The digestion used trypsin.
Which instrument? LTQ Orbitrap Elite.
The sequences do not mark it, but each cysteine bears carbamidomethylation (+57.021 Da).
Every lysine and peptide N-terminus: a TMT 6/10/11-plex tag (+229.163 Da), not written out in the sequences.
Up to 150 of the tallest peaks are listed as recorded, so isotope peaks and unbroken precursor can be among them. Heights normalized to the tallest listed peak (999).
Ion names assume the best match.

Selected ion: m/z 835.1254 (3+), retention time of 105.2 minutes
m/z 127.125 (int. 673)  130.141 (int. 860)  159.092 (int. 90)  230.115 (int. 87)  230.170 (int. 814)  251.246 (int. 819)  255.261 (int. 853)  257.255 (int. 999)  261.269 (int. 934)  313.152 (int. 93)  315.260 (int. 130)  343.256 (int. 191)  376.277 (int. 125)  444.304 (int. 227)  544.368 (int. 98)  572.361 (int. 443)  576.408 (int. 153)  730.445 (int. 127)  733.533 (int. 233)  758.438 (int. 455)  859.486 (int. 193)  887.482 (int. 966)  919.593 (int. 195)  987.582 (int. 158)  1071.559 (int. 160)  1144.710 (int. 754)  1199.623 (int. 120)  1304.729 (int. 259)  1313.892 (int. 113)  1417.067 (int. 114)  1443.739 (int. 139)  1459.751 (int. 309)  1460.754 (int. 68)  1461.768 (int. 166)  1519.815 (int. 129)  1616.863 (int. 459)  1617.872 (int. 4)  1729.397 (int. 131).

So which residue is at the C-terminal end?
It is lysine (K).

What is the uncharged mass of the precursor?
2502.354 Da, from (m/z − 1.00728) × 3.

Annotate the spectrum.
y1 +K	376.277
y2 +K	733.533
y4 +AD	919.593
y6 +PQ	1144.710
y7 +C	1304.729
y9 +SQ	1519.815
y10 +P	1616.863
b1 +I	343.256
b2 +T	444.304
b3 +Q	572.361
b4 +W	758.438
b5 +E	887.482
b7 +PS	1071.559
b8 +Q	1199.623
a1	315.260
a3	544.368
a4	730.445
a5	859.486
int. TQ	230.115
int. PSQ	313.152
W immonium	159.092
intact tag	230.170
reporter	127.125
reporter	130.141
y10 13C	1617.872

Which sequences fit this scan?
ITQWEPSQCPQADKK [0.99]

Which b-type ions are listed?
b1, b2, b3, b4, b5, b7 and b8.

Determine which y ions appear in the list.
y1, y2, y4, y6, y7, y9 and y10.

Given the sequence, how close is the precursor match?
Since the calculated m/z is 835.1243, the error works out to +1.4 ppm.

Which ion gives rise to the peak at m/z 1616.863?
The peak at m/z 1616.863 comes from y10, that is, the last 10 residues (PSQCPQADKK), charge 1+.